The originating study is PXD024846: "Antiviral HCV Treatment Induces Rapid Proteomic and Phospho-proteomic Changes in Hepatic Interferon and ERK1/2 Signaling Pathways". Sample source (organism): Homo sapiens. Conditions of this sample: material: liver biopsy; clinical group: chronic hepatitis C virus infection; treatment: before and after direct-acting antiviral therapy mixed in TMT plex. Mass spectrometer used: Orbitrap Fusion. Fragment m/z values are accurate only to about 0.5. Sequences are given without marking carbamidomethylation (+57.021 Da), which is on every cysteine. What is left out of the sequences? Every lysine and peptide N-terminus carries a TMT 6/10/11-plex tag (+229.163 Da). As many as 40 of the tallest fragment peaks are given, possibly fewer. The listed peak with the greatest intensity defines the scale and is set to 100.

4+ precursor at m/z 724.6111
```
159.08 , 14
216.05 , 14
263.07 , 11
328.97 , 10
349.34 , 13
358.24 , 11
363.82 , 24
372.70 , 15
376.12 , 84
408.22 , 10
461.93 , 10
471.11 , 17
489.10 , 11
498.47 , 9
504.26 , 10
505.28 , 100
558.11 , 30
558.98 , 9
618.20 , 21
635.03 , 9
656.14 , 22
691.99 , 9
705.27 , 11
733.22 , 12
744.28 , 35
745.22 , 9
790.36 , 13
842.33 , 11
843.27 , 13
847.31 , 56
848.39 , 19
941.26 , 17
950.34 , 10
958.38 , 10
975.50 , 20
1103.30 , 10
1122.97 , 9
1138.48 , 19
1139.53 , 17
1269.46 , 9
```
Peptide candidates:
  S[Phospho]GTTWVSQILDM[Oxidation]IYQGGDLEK 0.45
  SGT[Phospho]TWVSQILDM[Oxidation]IYQGGDLEK 0.35
  SGTT[Phospho]WVSQILDM[Oxidation]IYQGGDLEK 0.15
The peaks do not settle the modification site.
Precursor neutral mass: 2894.415 Da
Assigned peaks (top candidate): 159.08 = W immonium, 376.12 = y1, 471.11 = b6^2, 505.28 = y2, 558.11 = b4-H3PO4, 558.98 = b4-H3PO4 M+1, 618.20 = y3, 656.14 = b4, 691.99 = b10^2, 733.22 = y4, 744.28 = b5-H3PO4, 745.22 = b5-H3PO4 M+1, 790.36 = y5, 842.33 = b5, 843.27 = b6-H3PO4, 847.31 = y6, 848.39 = y6 M+1, 941.26 = b6, 958.38 = y7-NH3, 975.50 = y7, 1138.48 = y8, 1269.46 = b9